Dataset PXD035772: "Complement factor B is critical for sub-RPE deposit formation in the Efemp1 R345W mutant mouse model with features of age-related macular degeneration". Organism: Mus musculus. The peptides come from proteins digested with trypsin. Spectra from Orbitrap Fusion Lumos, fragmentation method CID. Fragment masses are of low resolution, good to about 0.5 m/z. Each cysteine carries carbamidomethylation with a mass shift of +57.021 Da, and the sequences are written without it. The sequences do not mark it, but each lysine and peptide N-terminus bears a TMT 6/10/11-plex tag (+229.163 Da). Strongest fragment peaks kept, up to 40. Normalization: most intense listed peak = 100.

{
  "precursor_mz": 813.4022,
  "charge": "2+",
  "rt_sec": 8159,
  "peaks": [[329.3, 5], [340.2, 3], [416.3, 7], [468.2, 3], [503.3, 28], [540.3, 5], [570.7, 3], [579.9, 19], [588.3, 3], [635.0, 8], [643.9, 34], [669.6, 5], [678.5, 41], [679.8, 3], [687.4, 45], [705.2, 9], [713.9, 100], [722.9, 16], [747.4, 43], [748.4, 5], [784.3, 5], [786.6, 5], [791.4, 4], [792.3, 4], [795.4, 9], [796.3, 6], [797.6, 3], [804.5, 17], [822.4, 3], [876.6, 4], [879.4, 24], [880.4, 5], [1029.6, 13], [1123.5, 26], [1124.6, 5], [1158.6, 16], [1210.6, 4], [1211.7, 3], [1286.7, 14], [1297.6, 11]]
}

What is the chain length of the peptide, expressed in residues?
Its length is 13 residues.

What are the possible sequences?
VSSPFGPQEQSAY 99%

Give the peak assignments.
  329.3 b1
  340.2 y3
  416.3 b2
  468.2 y4
  503.3 b3
  747.4 b5
  748.4 b5 M+1
  786.6 b6-H2O
  822.4 y7
  879.4 y8
  880.4 y8 M+1
  1029.6 b8
  1123.5 y10
  1124.6 y10 M+1
  1158.6 b9
  1210.6 y11
  1211.7 y11 M+1
  1286.7 b10
  1297.6 y12

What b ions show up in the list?
b1, b2, b3, b5, b8, b9 and b10.

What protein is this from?
Myomesin-3 (Myom3, A2ABU4), residues 348 to 360.

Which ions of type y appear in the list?
y3, y4, y7, y8, y10, y11 and y12.